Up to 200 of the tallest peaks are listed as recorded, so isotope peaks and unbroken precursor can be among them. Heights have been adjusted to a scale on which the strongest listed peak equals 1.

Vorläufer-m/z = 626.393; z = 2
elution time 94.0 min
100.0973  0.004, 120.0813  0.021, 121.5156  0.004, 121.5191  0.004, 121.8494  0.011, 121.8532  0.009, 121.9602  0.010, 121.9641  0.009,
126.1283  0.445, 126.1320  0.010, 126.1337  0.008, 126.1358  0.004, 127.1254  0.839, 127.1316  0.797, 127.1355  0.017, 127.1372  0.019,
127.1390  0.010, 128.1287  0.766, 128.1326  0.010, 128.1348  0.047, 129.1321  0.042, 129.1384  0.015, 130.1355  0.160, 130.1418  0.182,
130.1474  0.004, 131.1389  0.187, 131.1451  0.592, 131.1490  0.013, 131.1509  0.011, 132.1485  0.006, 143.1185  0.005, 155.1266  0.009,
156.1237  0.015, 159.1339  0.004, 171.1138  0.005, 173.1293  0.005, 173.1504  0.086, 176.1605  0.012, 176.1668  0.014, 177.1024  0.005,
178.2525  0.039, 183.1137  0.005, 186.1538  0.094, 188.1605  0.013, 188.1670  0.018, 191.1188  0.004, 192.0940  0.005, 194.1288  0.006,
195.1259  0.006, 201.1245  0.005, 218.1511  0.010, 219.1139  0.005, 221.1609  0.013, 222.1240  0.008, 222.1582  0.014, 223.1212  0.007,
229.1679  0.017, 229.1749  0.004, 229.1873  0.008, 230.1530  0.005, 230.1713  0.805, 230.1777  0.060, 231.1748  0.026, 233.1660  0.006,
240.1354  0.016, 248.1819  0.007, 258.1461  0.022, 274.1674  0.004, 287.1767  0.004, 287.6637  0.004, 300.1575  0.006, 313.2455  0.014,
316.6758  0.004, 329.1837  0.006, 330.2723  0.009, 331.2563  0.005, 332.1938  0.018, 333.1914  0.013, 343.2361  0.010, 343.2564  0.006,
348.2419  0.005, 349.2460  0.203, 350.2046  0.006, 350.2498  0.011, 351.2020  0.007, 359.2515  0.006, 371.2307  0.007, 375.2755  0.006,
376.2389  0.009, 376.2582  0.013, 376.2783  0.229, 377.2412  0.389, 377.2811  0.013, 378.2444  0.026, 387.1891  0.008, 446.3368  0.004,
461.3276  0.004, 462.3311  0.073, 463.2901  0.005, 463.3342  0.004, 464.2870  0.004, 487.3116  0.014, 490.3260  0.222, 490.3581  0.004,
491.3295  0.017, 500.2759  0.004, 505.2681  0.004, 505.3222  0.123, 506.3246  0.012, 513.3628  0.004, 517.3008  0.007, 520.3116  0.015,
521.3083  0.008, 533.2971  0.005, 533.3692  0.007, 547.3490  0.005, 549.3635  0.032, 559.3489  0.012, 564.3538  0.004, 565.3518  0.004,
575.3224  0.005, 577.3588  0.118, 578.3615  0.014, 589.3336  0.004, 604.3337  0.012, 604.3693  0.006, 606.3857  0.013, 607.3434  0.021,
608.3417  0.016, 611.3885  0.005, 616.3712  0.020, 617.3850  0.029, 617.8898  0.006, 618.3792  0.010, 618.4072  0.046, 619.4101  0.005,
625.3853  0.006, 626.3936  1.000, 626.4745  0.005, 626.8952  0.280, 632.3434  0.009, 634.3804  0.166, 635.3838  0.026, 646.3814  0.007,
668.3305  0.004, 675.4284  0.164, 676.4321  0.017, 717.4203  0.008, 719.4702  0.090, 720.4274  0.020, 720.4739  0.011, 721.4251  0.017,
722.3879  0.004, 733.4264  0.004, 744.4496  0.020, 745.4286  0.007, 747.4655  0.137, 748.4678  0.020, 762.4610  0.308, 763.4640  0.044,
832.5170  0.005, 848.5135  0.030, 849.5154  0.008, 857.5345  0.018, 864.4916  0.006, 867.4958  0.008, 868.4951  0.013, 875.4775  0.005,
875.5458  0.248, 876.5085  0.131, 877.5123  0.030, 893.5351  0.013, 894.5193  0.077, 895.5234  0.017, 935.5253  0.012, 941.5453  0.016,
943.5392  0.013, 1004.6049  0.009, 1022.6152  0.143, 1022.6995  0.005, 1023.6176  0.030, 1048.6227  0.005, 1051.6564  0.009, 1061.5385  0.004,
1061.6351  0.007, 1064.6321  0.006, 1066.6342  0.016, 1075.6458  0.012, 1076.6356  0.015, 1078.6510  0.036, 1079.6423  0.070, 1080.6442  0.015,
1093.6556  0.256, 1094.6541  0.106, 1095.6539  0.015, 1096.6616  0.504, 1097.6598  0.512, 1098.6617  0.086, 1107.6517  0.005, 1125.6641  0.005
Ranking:
1. (tmt)-FLSGLEK(tmt), probability 99%
Formula: C53[13C]8H100N10[15N]2O15
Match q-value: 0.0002
Source protein: 4Fe-4S ferredoxin (Dhaf_0249, B8G0P8)
Residues whose order the peaks leave open: none
Matched peaks: F immonium 120.0813, reporter ion 126.1283, reporter ion 126.1320, reporter ion 126.1337, reporter ion 126.1358, reporter ion 127.1254, reporter ion 127.1316, reporter ion 127.1355, reporter ion 127.1372, reporter ion 127.1390, reporter ion 128.1287, reporter ion 128.1326, reporter ion 128.1348, reporter ion 129.1321, reporter ion 129.1384, reporter ion 130.1355, reporter ion 130.1418, reporter ion 130.1474, reporter ion 131.1389, reporter ion 131.1451, reporter ion 131.1490, reporter ion 131.1509, reporter ion iso1 132.1485, int. GL-CO 143.1185, int. GL 171.1138, int. LS-CO 173.1293, int. LS-H2O 183.1137, int. LS 201.1245, cleaved tag 230.1713, cleaved tag iso1 231.1748, int. LSG-H2O 240.1354, int. LSG 258.1461, int. GLE 300.1575, a1 349.2460, a1 iso1 350.2498, y1-NH3 359.2515, int. LSGL 371.2307, y1 376.2783, b1 377.2412, y1 iso1 377.2811, b1 iso1 378.2444, int. SGLE 387.1891, a2 462.3311, a2 iso1 463.3342, y2-H2O 487.3116, b2 490.3260, b2 iso1 491.3295, y2 505.3222, y2 iso1 506.3246, a3 549.3635, b3-H2O 559.3489, b3 577.3588, b3 iso1 578.3615, a4 606.3857, b4-H2O 616.3712, p-H2O^2 617.3850, p-H2O^2 iso1 617.8898, y3 618.4072, y3 iso1 619.4101, p^2 626.3936, p^2 iso1 626.8952, b4 634.3804, b4 iso1 635.3838, y4 675.4284, y4 iso1 676.4321, a5 719.4702, a5 iso1 720.4739, y5-H2O 744.4496, y5-NH3 745.4286, b5 747.4655, b5 iso1 748.4678, y5 762.4610, y5 iso1 763.4640, a6 848.5135, a6 iso1 849.5154, y6-H2O 857.5345, y6 875.5458, b6 876.5085, b6 iso1 877.5123

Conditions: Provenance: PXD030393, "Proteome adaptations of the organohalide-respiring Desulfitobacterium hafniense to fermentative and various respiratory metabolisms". Sample species: Desulfitobacterium hafniense DCB-2. Recorded for this sample: strain: DCB-2; material: cells; extract: OFF-Gel peptide fraction; fraction: 07. Digestion was done with trypsin. Instrument = Orbitrap Fusion Lumos; fragmentation = HCD.